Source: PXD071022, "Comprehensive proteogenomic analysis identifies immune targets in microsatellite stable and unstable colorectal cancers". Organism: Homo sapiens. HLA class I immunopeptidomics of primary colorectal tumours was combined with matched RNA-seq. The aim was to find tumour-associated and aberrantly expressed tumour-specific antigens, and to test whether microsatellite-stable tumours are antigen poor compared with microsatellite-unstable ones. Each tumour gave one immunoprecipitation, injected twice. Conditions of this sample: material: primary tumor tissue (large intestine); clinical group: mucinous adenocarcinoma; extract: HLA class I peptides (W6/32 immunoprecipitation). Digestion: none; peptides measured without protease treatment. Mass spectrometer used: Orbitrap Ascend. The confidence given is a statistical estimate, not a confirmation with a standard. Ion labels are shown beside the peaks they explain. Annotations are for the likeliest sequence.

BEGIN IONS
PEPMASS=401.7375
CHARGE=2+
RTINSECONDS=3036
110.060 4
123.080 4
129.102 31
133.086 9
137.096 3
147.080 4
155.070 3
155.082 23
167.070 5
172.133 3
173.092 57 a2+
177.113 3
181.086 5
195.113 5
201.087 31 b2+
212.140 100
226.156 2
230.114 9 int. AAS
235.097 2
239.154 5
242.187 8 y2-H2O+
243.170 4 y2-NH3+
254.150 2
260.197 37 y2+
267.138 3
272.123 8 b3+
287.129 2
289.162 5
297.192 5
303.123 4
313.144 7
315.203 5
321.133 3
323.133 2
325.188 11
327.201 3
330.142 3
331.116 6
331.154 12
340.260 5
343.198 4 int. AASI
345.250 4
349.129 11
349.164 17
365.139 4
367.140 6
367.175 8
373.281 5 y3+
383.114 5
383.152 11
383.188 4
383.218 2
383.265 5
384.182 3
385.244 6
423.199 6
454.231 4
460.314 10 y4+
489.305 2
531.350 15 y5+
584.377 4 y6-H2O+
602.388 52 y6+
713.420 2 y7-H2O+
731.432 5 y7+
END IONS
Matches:
1. AEAASIKI (high)
Chemical formula: C35H63N9O12 | Theoretical neutral mass: 801.4596 Da | Intensity explained: 39% | Backbone bonds with an ion: 6 of 7